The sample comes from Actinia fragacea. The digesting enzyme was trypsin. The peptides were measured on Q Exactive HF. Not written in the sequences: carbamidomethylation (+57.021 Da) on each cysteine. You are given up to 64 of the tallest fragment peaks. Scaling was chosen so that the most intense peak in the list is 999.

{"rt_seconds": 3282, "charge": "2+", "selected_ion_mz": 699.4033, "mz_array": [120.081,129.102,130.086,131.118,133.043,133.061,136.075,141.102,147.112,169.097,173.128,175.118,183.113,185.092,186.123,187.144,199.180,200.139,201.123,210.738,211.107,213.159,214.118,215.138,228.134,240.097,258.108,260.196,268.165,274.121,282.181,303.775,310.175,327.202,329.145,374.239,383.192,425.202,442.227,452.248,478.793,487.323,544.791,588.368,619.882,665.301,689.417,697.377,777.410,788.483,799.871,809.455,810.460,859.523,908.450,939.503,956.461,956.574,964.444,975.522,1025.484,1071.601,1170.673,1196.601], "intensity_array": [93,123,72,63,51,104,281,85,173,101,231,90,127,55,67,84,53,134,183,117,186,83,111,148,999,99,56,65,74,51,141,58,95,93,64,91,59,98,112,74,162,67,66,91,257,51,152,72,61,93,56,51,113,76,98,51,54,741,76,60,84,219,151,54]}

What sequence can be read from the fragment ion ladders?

The precursor's neutral mass is 1396.792 Da, given m/z 699.4033 and charge 2+.

Series: y; read from: C-terminus; start: water plus a proton (19.018):
y1 147.112: +128.094 = K
y2 260.196: +113.084 = L/I
y3 374.239: +114.043 = N
y4 487.323: +113.084 = L/I
y5 588.368: +101.045 = T
y6 689.417: +101.049 = T
y7 788.483: +99.066 = V
y8 859.523: +71.040 = A
y9 956.574: +97.051 = P
y10 1071.601: +115.027 = D
y11 1170.673: +99.072 = V
Gap between the last y ion and the whole peptide (MH+): 227.13 = a mass that would fit A + R, or L/I + N, or Q + V

b ions: N-terminus first, starting mass one proton (1.007):
b2 228.134: +227.127 = a mass that would fit A + R, or L/I + N, or Q + V
b3 327.202: +99.068 = V
b4 442.227: +115.025 = D

These singly charged ions give only part of the sequence: [gap 227.127]VDPAVTTLNLK. Each L may be isoleucine.

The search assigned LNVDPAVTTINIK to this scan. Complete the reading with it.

227.127: LN, 227.127 by calculation
Whole peptide: calculated 1396.793 Da, measured 1396.792.

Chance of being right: 0.99
Peak identities:
129.102,y_1-H2O
130.086,y_1-NH3
141.102,int PA-CO
147.112,y_1
169.097,int PA
173.128,int VT-CO
183.113,int VT-H2O
186.123,int NV-CO
187.144,int TI-CO
200.139,a_2
201.123,int VT
211.107,b_2-NH3
214.118,int NV
215.138,int TI
228.134,b_2
260.196,y_2
268.165,int PAV
310.175,b_3-NH3
327.202,b_3
329.145,int NVD
374.239,y_3
383.192,int VDPA
425.202,b_4-NH3
442.227,b_4
478.793,y_9²⁺
487.323,y_4
588.368,y_5
689.417,y_6
788.483,y_7
859.523,y_8
956.574,y_9
1071.601,y_10
1170.673,y_11